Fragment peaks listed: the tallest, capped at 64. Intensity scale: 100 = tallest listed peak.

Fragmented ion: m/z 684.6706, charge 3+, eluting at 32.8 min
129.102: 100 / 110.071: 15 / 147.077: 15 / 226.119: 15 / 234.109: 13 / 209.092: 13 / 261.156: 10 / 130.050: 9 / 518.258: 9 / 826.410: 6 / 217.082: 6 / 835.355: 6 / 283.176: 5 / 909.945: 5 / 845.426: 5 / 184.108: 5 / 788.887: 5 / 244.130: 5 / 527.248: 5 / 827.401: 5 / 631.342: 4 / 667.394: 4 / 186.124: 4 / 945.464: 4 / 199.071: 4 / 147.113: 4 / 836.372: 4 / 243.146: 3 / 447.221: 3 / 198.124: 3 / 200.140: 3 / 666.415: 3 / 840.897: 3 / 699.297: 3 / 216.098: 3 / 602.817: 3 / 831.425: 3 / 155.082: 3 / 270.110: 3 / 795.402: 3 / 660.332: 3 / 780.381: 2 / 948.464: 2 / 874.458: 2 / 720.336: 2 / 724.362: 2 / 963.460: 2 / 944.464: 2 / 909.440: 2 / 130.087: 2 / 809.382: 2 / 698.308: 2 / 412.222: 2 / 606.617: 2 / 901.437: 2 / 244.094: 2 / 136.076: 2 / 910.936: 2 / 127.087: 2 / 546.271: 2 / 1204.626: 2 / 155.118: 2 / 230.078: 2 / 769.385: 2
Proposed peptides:
  FRTGEEDKKINEELESQ [99%]
Modified residues: none; Formula: C86H138N24O34; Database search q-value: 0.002; Protein's organism: Homo sapiens; Residues whose order the peaks leave open: F1-E6, N11-E12
Ions assigned: 130.050 (y1-NH3); 147.077 (y1); 216.098 (y2-H2O); 217.082 (y2-NH3); 234.109 (y2); 546.271 (b9 2+); 602.817 (b10 2+); 720.336 (b6); 724.362 (b12 2+); 780.381 (b13-NH3 2+); 788.887 (b13 2+); 835.355 (b7); 845.426 (b14 2+); 901.437 (b15-NH3 2+); 909.945 (b15 2+); 944.464 (b16-H2O 2+); 963.460 (b8); 1204.626 (b10)

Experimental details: Source species: Homo sapiens. Recorded for this sample: strain: BT245; material: cells; genotype: H3K27M knockout (mutant H3F3A allele disrupted); health: diffuse midline glioma, H3K27-altered; treatment: untreated; medium: tumour stem medium; extract: HLA class I immunoprecipitation (W6/32). Enzyme: none (no digestion step). Spectra were acquired by HCD fragmentation; the instrument was Orbitrap Exploris 480.